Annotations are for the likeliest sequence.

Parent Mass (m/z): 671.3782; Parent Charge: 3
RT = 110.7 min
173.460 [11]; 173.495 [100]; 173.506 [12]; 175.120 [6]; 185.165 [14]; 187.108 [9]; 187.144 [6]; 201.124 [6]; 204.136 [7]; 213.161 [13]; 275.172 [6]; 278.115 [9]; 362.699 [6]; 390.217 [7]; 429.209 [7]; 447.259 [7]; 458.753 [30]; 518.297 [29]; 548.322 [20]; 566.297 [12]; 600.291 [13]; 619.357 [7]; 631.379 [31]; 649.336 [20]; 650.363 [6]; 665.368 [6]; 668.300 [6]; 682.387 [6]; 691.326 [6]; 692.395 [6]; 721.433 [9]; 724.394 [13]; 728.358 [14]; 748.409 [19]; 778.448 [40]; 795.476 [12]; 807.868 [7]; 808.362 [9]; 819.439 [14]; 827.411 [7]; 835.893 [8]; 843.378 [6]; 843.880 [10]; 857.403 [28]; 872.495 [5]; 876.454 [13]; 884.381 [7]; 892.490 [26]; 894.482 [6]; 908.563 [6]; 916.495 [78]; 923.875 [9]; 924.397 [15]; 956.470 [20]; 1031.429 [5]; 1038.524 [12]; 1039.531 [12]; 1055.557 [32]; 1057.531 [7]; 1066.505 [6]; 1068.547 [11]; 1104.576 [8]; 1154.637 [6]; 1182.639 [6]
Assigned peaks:
y1+: 175.120
y5+: 649.336
y6+: 748.409
y7+: 819.439
y8+: 916.495
y8++: 458.753
y10+: 1104.576
b2+: 213.161
b7+: 682.387
b8+: 795.476
b9+: 908.563
b8-NH3+: 778.448
a2+: 185.165
ID: LVIGQNGILSTPAVSC[+58.0055]IIR
Confidence: 99%
Calculated mass: 2011.1136 Da | Mass error: -0.4 ppm | Intensity explained: 29% | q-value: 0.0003

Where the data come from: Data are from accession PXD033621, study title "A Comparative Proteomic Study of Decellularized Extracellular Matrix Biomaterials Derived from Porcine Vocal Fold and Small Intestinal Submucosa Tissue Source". In terms of species, the sample is from Sus scrofa. Experimental condition: material: vocal fold; treatment: native (not decellularized). The digest was prepared with trypsin. Acquired on Orbitrap Fusion.